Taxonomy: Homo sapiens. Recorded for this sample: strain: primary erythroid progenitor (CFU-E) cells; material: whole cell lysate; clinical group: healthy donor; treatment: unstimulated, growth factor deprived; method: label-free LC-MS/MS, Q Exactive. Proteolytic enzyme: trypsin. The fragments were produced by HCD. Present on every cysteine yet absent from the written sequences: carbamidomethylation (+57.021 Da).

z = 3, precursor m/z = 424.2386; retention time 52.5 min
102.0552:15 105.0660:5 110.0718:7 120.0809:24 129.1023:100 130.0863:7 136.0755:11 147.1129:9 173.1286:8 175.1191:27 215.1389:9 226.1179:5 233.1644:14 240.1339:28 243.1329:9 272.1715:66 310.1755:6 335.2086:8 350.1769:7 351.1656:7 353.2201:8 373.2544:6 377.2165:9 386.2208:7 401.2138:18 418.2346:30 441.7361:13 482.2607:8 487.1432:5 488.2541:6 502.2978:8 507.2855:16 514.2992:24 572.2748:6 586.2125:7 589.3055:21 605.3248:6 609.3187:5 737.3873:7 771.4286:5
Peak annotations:
175.1191,y1 +R
272.1715,y2 +P
401.2138,y3 +E
514.2992,y4 +I
771.4286,y6 +EK
386.2208,y6^2
507.2855,y8^2 +LE
377.2165,y6-H2O^2
441.7361,y7-H2O^2
240.1339,b2-H2O
353.2201,b3-H2O
482.2607,b4-H2O
102.0552,a1
418.2346,parent-H2O^3
215.1389,int LE-CO
243.1329,int LE
ID: EKLEEKIEPR (0.99)
Error: +0.9 ppm; Bond coverage: 6 of 9; Taxon: Homo sapiens; Precursor neutral mass: 1269.694 Da; Order not shown by the fragments: E1-K2, L3-E4, E5-K6